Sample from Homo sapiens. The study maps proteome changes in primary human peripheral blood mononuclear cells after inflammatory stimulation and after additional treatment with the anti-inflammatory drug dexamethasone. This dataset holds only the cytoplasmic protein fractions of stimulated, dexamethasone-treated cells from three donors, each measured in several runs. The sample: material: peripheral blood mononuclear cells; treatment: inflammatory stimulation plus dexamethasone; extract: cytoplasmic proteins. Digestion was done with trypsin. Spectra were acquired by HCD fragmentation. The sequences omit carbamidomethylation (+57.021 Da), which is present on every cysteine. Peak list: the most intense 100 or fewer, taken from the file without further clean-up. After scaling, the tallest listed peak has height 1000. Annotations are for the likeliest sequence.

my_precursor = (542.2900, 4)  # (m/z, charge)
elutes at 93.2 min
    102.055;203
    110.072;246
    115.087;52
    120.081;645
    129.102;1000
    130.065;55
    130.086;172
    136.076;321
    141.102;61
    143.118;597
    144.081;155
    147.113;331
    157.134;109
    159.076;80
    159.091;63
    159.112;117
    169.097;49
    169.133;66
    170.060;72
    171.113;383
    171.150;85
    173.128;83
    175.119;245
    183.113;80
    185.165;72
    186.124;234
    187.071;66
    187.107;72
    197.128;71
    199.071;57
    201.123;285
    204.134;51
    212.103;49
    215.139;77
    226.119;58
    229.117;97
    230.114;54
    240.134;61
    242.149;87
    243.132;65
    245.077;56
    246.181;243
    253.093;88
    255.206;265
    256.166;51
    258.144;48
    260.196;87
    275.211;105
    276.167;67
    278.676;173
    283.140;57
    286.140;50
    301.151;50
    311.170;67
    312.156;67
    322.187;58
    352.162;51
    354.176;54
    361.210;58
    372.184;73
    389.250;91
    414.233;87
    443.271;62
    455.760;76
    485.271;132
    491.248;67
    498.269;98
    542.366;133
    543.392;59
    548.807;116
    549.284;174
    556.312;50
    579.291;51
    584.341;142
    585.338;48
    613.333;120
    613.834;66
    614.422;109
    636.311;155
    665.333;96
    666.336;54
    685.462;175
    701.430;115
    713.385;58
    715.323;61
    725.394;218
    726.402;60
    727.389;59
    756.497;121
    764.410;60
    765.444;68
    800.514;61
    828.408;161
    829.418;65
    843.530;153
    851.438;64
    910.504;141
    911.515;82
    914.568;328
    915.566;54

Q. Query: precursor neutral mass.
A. 2165.131 Da, where the mass equals 4 times (m/z − 1.00728).

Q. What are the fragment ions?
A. 147.113 y1 +K | 246.181 y2 +V | 361.210 y3 +D | 498.269 y4 +H | 725.394 y7 +GAV | 910.504 y9 +GK | 455.760 y9^2+ | 548.807 y11^2+ +SV | 613.333 y12^2+ +E | 727.389 y14^2+ +DL | 171.113 b2 +LG | 414.233 b4 +KD | 485.271 b5 +A | 584.341 b6 +V | 713.385 b7 +E | 828.408 b8 +D | 579.291 b11^2+ +LES | 129.102 y1-H2O | 130.086 y1-NH3 | 141.102 b3-H2O^2+ | 143.118 a2 | 286.140 internal-DAV | 301.151 internal-GKD | 352.162 internal-VHD | 102.055 E immonium | 110.072 H immonium | 613.834 y12^2+ isotope | 726.402 y7 isotope | 829.418 b8 isotope | 911.515 y9 isotope

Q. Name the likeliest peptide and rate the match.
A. LGKDAVEDLESVGKGAVHDVK
Reliability: 99%

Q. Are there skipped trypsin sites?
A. Count: 2. Location: after K3 and K14.

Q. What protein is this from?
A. Dermcidin (DCD, P81605), residues 83 to 103.

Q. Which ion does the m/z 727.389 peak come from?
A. For m/z 727.389, the assignment is y14^2+: the last 14 residues (DLESVGKGAVHDVK), charge 2+.